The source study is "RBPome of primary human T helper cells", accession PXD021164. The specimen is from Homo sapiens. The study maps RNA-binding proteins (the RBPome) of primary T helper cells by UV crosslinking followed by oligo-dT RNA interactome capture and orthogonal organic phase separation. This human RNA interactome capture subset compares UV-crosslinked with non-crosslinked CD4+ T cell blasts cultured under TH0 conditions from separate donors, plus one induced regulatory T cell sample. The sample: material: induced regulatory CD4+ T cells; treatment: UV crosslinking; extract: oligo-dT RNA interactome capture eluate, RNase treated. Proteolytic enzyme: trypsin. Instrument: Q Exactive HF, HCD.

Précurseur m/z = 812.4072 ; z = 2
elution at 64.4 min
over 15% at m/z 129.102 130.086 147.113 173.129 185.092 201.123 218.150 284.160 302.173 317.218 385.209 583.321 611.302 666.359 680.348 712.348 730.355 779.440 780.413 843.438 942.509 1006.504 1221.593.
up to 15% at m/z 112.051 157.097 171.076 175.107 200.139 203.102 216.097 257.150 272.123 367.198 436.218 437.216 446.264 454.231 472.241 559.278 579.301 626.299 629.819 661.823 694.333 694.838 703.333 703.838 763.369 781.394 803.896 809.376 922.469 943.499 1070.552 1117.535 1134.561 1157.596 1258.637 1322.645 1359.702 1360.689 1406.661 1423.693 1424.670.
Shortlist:
#1 SLTTSQYLM[Oxidation]HEVAK | 99%
Modified residues: oxidation on M9
Formula: C70H114N18O24S
Monoisotopic mass: 1622.7974 Da
Precursor mass error: +1.5 ppm
Intensity explained: 83%
Protein's organism: Homo sapiens
Observed mass: 1622.800 Da
Peak assignments:
y1	147.113
y2	218.150
y3	317.218
y4	446.264
y5	583.321
y6	730.355
y7	843.438
y8	1006.504
y9	1134.561
y10	1221.593
y10++	611.302
y11	1322.645
y11++	661.823
y12	1423.693
y12++	712.348
b2	201.123
b3	302.173
b12	1406.661
b12++	703.838
y1-H2O	129.102
y1-NH3	130.086
y2-H2O	200.139
y6-CH4SO	666.359
y7-CH4SO	779.440
y8-CH4SO	942.509
y9-NH3	1117.535
y10-CH4SO	1157.596
y10-CH4SO++	579.301
y11-CH4SO	1258.637
y12-CH4SO++	680.348
b3-H2O	284.160
b4-H2O	385.209
b5-H2O	472.241
b7-H2O	763.369
a2	173.129
p-NH3++	803.896
internal TT-CO	175.107
internal TT-H2O	185.092
internal TT	203.102
internal SQ	216.097
internal HEVA	437.216